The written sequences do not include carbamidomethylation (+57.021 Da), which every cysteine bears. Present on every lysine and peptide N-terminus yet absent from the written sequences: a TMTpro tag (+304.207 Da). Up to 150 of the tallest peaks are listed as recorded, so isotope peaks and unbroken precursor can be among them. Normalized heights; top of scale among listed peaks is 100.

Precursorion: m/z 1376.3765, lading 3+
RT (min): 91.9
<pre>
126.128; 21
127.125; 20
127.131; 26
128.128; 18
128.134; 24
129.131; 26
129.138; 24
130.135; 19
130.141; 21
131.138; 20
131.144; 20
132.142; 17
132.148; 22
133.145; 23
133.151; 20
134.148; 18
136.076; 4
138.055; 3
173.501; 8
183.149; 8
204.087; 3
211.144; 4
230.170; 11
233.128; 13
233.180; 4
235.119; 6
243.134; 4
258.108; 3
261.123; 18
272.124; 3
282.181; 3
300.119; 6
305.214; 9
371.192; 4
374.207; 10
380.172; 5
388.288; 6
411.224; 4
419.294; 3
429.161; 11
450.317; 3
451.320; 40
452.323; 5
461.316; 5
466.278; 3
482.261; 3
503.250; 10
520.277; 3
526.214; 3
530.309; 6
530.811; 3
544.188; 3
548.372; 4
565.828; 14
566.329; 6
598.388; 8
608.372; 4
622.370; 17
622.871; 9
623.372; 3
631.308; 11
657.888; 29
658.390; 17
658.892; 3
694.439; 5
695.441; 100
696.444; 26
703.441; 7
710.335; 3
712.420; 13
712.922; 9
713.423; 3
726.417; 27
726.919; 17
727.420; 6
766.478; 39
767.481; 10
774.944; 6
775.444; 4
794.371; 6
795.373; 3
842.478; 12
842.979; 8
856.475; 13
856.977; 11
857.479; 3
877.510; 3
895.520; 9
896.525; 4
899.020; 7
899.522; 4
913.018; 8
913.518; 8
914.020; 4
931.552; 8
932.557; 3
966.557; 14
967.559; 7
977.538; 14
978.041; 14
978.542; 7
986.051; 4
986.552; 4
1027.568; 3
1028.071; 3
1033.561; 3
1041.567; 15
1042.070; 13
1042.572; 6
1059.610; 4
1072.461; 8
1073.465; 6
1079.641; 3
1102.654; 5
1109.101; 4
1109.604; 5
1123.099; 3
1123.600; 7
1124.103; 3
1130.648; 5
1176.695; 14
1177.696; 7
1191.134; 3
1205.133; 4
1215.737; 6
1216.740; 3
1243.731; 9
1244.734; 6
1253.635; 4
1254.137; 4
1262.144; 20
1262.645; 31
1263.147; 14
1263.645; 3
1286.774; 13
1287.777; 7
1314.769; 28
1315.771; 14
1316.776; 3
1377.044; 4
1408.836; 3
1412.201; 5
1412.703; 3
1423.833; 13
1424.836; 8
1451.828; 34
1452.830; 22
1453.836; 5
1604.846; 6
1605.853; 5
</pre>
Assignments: 451.32 -> y1 +K, 598.39 -> y2 +F, 695.44 -> y3 +P, 766.48 -> y4 +A, 895.52 -> y5 +E, 966.56 -> y6 +A, 1079.64 -> y7 +I, 1176.70 -> y8 +P, 1604.85 -> y12, 461.32 -> b1 +R, 703.44 -> b3 +IE, 931.55 -> b5 +VE, 466.28 -> b5²⁺, 1059.61 -> b6 +Q, 530.31 -> b6²⁺, 1130.65 -> b7 +A, 565.83 -> b7²⁺, 1243.73 -> b8 +L, 622.37 -> b8²⁺, 1314.77 -> b9 +A, 657.89 -> b9²⁺, 1451.83 -> b10 +H, 726.42 -> b10²⁺, 774.94 -> b11²⁺ +P, 856.48 -> b12²⁺ +Y, 913.02 -> b13²⁺ +L, 977.54 -> b14²⁺ +E, 1041.57 -> b15²⁺ +Q, 1123.10 -> b16²⁺ +Y, 1262.14 -> b18²⁺ +YD, 877.51 -> y5-H2O, 1253.64 -> b18-NH3²⁺, 1102.65 -> a7, 1215.74 -> a8, 1286.77 -> a9, 1423.83 -> a10, 183.15 -> int PI-CO, 211.14 -> int PI, 233.13 -> int PY-CO, 235.12 -> int HP, 243.13 -> int IE, 258.11 -> int EQ, 261.12 -> int PY, 272.12 -> int AEA, 282.18 -> int PIA, 300.12 -> int DPS, 371.19 -> int LEQ, 374.21 -> int PYL, 411.22 -> int EPIA, 429.16 -> int PSDE, 482.26 -> int PIAEA, 503.25 -> int PYLE, 526.21 -> int PSDEP, 631.31 -> int PYLEQ, 794.37 -> int PYLEQY, 136.08 -> imm Y, 305.21 -> whole tag, 126.13 -> reporter, 127.13 -> reporter, 127.13 -> reporter, 128.13 -> reporter, 128.13 -> reporter, 129.13 -> reporter, 129.14 -> reporter, 130.14 -> reporter, 130.14 -> reporter, 131.14 -> reporter, 131.14 -> reporter, 132.14 -> reporter, 132.15 -> reporter, 133.15 -> reporter, 133.15 -> reporter, 134.15 -> reporter, 452.32 -> y1 iso1, 530.81 -> b6²⁺ iso1, 566.33 -> b7²⁺ iso1, 622.87 -> b8²⁺ iso1, 623.37 -> b8²⁺ iso2, 658.39 -> b9²⁺ iso1, 658.89 -> b9²⁺ iso2, 696.44 -> y3 iso1, 726.92 -> b10²⁺ iso1, 727.42 -> b10²⁺ iso2, 767.48 -> y4 iso1, 775.44 -> b11²⁺ iso1, 795.37 -> int PYLEQY iso1, 856.98 -> b12²⁺ iso1, 857.48 -> b12²⁺ iso2, 896.53 -> y5 iso1, 913.52 -> b13²⁺ iso1, 914.02 -> b13²⁺ iso2, 932.56 -> b5 iso1, 967.56 -> y6 iso1, 978.04 -> b14²⁺ iso1, 978.54 -> b14²⁺ iso2, 1042.07 -> b15²⁺ iso1, 1042.57 -> b15²⁺ iso2, 1123.60 -> b16²⁺ iso1, 1124.10 -> b16²⁺ iso2, 1177.70 -> y8 iso1, 1216.74 -> a8 iso1, 1244.73 -> b8 iso1, 1254.14 -> b18-NH3²⁺ iso1, 1262.65 -> b18²⁺ iso1, 1263.15 -> b18²⁺ iso2, 1263.65 -> b18²⁺ iso3, 1287.78 -> a9 iso1, 1315.77 -> b9 iso1, 1316.78 -> b9 iso2, 1424.84 -> a10 iso1, 1452.83 -> b10 iso1, 1453.84 -> b10 iso2, 1605.85 -> y12 iso1
Call: RIEVEQALAHPYLEQYYDPSDEPIAEAPFK (prob. 99%)
Elemental formula: C177[13C]14H286N40[15N]4O57
Monoisotopic mass: 4126.1185 Da
Share of listed intensity explained: 88%
Bond coverage: 23 of 29
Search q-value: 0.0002
From protein: Mitogen-activated protein kinase 1 (Mapk1, P63086)
Residues: 299-328
Protein's organism: Rattus norvegicus
Neutral mass: 4126.108 Da

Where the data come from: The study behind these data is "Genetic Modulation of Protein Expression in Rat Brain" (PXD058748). The material is from Rattus norvegicus. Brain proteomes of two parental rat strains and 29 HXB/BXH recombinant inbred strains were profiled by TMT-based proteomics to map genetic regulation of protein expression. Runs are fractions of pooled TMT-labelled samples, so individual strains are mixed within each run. Conditions of this sample: material: whole brain. The proteins had been digested by trypsin. Fragmentation by HCD; spectra measured on Orbitrap Fusion.